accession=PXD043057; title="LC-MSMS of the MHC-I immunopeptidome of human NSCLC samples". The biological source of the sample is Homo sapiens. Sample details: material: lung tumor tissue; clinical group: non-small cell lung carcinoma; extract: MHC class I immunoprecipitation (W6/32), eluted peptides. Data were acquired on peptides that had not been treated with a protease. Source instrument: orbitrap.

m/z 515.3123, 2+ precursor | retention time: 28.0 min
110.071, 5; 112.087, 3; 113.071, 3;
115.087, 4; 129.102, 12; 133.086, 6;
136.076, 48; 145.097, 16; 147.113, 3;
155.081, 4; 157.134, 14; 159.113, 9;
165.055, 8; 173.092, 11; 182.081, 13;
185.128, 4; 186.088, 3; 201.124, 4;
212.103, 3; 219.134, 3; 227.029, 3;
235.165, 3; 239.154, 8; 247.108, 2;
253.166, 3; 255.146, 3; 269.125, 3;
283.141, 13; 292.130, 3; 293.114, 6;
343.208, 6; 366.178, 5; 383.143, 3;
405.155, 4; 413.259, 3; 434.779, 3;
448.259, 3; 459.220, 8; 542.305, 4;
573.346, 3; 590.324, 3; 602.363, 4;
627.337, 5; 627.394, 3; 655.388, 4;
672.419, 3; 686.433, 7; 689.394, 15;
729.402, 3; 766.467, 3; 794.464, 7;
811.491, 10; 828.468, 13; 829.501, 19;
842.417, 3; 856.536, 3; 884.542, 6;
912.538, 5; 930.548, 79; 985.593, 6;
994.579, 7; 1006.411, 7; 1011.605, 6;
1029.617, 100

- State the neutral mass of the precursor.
  (m/z − 1.00728) × 2 = 1028.610 Da.

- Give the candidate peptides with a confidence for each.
  ALRSNLRTV, 99%

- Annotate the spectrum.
  * 112.087 = imm R-NH3
* 157.134 = a2
* 185.128 = b2
* 201.124 = y2-H2O
* 219.134 = y2
* 448.259 = b8-NH3^2+
* 542.305 = b5
* 602.363 = y5
* 627.394 = a6
* 655.388 = b6
* 689.394 = y6
* 794.464 = b7-NH3
* 811.491 = b7
* 828.468 = y7-NH3
* 884.542 = a8
* 912.538 = b8
* 1029.617 = precursor

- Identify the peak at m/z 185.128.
  m/z: 185.128 | Ion: b2 | Description: the first 2 residues (AL), charge 1+

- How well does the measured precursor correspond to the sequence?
  m/z calculated: 515.3118. Resulting error: +0.9 ppm.